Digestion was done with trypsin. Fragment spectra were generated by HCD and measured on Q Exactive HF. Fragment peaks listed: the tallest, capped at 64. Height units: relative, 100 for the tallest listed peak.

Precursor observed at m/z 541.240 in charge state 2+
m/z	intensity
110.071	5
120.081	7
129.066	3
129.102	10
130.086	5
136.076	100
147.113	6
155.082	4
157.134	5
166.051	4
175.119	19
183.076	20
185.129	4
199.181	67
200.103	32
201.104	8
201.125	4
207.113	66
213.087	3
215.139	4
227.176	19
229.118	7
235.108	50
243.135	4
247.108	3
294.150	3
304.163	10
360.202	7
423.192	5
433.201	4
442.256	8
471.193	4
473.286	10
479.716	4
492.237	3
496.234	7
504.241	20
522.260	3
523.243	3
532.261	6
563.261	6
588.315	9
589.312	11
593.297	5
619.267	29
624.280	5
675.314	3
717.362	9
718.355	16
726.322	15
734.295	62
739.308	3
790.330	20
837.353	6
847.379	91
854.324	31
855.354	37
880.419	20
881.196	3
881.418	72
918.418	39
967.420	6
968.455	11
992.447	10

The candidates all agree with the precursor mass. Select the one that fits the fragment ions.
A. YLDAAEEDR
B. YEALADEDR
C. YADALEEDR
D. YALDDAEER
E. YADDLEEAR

D fits best.

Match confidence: 0.90
Matched peaks: 136.08 = imm(Y), 157.13 = int(AL-CO), 175.12 = y1, 185.13 = int(AL), 201.13 = int(LD-CO), 207.11 = a2, 229.12 = int(LD), 235.11 = b2, 304.16 = y2, 433.20 = y3, 504.24 = y4, 619.27 = y5, 734.30 = y6, 847.38 = y7, 918.42 = y8